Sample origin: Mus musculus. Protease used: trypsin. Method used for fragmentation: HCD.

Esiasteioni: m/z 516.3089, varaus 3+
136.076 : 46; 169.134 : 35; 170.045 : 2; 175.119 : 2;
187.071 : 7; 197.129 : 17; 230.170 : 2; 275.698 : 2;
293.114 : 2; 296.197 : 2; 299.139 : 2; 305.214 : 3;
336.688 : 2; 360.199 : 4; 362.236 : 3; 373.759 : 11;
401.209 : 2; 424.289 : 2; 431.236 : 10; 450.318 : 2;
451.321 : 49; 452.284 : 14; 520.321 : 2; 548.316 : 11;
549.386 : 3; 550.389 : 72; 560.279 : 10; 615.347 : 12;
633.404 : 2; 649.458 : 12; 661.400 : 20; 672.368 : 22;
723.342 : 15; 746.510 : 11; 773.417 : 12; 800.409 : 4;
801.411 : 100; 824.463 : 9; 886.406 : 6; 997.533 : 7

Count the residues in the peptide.
The peptide has 8 residues.

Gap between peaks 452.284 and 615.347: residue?
Gap: 163.063 | Match: tyrosine (Y) | Residue mass: 163.063

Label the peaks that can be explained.
801.411 b4, 550.389 y2, 451.321 y1, 136.076 immonium Y, 169.134 internal PV-CO, 672.368 b3, 197.129 internal PV, 452.284 b1, 615.347 b2, 649.458 y3, 773.417 a4, 373.759 y4++, 746.510 y4, 997.533 b6, 187.071 internal GE, 305.214 cleaved tag, 296.197 internal PVV, 275.698 y2++, 424.289 a1

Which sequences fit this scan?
{"(tmtpro)-FYGEPVVK(tmtpro)": "very high, 99%"}

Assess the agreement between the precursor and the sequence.
Computed m/z 516.3090, giving -0.2 ppm error.

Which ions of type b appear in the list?
b1, b2, b3, b4 and b6.